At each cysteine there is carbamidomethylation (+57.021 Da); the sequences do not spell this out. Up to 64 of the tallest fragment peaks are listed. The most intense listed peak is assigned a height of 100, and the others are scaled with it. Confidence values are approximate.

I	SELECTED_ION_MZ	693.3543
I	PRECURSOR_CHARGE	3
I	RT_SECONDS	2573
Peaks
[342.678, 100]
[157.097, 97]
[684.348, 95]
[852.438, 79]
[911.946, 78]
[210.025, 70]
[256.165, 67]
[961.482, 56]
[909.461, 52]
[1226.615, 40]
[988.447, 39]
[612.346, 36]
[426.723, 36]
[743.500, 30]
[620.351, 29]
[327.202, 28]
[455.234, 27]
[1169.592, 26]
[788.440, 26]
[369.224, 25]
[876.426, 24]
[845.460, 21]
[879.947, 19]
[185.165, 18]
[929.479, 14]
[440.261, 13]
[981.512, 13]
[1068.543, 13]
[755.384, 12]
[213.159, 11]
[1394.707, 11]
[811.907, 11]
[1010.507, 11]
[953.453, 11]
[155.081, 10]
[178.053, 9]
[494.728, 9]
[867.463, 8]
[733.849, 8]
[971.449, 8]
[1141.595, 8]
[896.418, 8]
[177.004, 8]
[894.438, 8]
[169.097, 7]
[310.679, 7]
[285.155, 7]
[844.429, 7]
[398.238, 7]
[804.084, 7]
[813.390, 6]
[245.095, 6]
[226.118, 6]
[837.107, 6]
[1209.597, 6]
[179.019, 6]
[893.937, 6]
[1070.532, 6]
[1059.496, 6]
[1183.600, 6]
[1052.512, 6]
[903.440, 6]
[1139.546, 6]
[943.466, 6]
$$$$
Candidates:
1. [Carbamyl]-IVAERPGTNSTGPAPM[Oxidation]APPR 80%
Measured neutral mass: 2077.041 Da
Fragment matches: 155.081 internal PG | 157.097 b1 | 169.097 internal PA | 226.118 internal GPA | 245.095 internal PM[Oxidation] | 256.165 b2 | 310.679 y6-64^2+ | 327.202 b3 | 342.678 y6^2+ | 369.224 y3 | 426.723 y8^2+ | 440.261 y4 | 455.234 y9^2+ | 612.346 b5 | 620.351 y6-64 | 684.348 y6 | 733.849 y15^2+ | 755.384 y7 | 788.440 y8-64 | 811.907 y16^2+ | 844.429 y17-64^2+ | 845.460 y9-64 | 852.438 y8 | 867.463 b8 | 876.426 y17^2+ | 879.947 y18-64^2+ | 903.440 y18-17^2+ | 909.461 y9 | 911.946 y18^2+ | 929.479 y19-64^2+ | 943.466 b19-18^2+ | 961.482 y19^2+ | 981.512 b9 | 1010.507 y10 | 1068.543 b10 | 1141.595 a11 | 1169.592 b11 | 1226.615 b12 | 1394.707 b14

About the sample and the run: The origin of the sample is Homo sapiens. Sample conditions: strain: HEK293T; material: cells; genotype: FLAG-KAP1 overexpression. Enzyme used for proteolysis: trypsin. Instrument and fragmentation method: Q Exactive, HCD.